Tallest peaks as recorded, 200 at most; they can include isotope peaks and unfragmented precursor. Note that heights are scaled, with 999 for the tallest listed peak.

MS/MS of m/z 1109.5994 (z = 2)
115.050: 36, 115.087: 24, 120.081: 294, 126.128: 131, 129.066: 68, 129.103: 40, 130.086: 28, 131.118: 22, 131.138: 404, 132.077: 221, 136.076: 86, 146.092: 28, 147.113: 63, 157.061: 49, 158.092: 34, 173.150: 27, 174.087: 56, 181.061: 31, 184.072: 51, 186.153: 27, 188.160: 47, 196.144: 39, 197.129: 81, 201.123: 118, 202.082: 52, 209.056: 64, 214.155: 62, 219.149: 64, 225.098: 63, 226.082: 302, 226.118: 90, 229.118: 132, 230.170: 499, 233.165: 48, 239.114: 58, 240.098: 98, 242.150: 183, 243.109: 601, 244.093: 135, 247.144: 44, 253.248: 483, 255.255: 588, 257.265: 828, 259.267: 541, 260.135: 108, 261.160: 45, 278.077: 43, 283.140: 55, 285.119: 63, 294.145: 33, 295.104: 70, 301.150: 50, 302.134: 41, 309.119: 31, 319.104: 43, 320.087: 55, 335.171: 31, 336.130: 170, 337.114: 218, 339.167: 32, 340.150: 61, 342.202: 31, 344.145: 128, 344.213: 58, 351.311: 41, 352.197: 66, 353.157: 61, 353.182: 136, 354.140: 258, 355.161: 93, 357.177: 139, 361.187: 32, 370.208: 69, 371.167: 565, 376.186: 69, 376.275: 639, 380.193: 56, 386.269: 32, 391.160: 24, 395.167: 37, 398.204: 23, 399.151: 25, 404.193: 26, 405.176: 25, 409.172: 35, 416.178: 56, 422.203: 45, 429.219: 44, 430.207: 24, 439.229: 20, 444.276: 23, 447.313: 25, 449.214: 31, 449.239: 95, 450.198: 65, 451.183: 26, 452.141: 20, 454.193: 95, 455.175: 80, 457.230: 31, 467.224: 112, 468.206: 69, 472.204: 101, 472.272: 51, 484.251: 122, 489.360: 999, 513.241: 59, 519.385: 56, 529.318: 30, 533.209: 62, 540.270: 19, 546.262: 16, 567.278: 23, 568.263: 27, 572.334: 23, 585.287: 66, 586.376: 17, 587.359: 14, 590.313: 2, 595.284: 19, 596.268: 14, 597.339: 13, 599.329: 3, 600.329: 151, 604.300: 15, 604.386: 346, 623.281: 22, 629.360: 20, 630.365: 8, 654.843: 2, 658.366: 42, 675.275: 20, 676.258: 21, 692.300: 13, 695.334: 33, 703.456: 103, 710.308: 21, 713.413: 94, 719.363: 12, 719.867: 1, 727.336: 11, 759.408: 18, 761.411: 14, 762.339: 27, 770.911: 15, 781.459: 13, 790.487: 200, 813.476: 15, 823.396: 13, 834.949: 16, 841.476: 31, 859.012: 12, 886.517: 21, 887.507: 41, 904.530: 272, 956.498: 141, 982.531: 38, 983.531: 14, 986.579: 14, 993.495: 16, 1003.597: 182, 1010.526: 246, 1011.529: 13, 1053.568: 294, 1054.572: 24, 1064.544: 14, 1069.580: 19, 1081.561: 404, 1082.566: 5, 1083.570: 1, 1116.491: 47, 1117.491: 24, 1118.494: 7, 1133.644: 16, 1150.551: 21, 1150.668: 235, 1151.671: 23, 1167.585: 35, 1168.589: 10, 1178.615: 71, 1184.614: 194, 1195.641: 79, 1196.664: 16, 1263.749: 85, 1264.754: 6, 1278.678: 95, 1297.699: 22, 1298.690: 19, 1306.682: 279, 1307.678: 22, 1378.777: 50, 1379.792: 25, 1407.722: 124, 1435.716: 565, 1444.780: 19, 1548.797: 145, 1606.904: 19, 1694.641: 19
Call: NQQLQDLDLFVNSVDLK(tmt)
Probability: 50%
Alternatives: NQQLQDLDIFVNSVDIK(tmt) [50%]
The I/L forms fit the peaks equally well.
Measured neutral mass: 2217.184 Da
Explained peaks, assuming the first: 376.28 y1, 489.36 y2, 604.39 y3, 703.46 y4, 790.49 y5, 904.53 y6, 1003.60 y7, 1150.67 y8, 1263.75 y9, 1378.78 y10, 243.11 b2, 371.17 b3, 484.25 b4, 727.34 b6, 586.38 y3-H2O, 587.36 y3-NH3, 886.52 y6-H2O, 887.51 y6-NH3, 986.58 y7-NH3, 1133.64 y8-NH3, 225.10 b2-H2O, 226.08 b2-NH3, 353.16 b3-H2O, 354.14 b3-NH3, 467.22 b4-NH3, 595.28 b5-NH3, 710.31 b6-NH3, 823.40 b7-NH3, 283.14 VNS-H2O internal, 301.15 VNS internal, 302.13 SVD internal, 342.20 LDL internal, 344.15 DLD internal, 357.18 LQD internal, 361.19 FVN internal, 370.21 QQL internal, 376.19 DLF internal, 416.18 NSVD internal, 457.23 DLDL internal, 472.20 QDLD internal, 120.08 Imm-F, 230.17 tag ion, 126.13 reporter, 131.14 reporter, 1151.67 y8 isotope, 1264.75 y9 isotope, 1379.79 y10 isotope

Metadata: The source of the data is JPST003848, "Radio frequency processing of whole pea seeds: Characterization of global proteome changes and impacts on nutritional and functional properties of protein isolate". organism=Lathyrus oleraceus subsp. oleraceus. Recorded for this sample: material: seed protein isolate. Digestion protease: trypsin. Recorded on Q Exactive.